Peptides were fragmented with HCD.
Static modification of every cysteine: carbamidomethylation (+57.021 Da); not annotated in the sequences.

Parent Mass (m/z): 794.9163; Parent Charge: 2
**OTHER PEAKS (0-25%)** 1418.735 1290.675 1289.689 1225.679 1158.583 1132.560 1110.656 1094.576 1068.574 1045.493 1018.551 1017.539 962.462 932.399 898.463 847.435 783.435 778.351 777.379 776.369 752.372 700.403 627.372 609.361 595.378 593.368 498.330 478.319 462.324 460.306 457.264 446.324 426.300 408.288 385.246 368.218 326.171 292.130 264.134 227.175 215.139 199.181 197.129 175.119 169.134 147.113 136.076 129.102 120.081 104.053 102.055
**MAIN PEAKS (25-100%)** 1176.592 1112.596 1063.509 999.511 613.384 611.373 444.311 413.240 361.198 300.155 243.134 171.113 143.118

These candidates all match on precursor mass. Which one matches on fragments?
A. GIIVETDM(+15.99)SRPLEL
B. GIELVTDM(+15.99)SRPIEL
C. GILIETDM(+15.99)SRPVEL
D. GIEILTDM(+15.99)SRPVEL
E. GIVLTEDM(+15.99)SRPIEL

Option: D; peptide: GIEILTDM(+15.99)SRPVEL. Matches among the b and y ions: 4 for A, 8 for B, 9 for C, 12 for D and 4 for E.

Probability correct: 0.99
Peak labels: 300.16 [b3] | 171.11 [b2] | 143.12 [a2] | 1063.51 [y9] | 999.51 [y9-CH4SO] | 1112.60 [y10-CH4SO] | 1176.59 [y10] | 243.13 [y2-H2O] | 413.24 [b4] | 215.14 [int. LT] | 962.46 [y8] | 197.13 [int. PV] | 898.46 [y8-CH4SO] | 847.44 [y7] | 700.40 [y6] | 783.44 [y7-CH4SO] | 385.25 [a4] | 457.26 [y4] | 1225.68 [y11-CH4SO] | 1289.69 [y11] | 1132.56 [b10] | 102.06 [imm. E] | 169.13 [int. PV-CO] | 627.37 [b6] | 1068.57 [b10-CH4SO] | 1045.49 [y9-H2O] | 199.18 [int. IL-CO] | 326.17 [int. PVE] | 1158.58 [y10-H2O] | 104.05 [imm. M] | 609.36 [b6-H2O] | 227.18 [int. IL]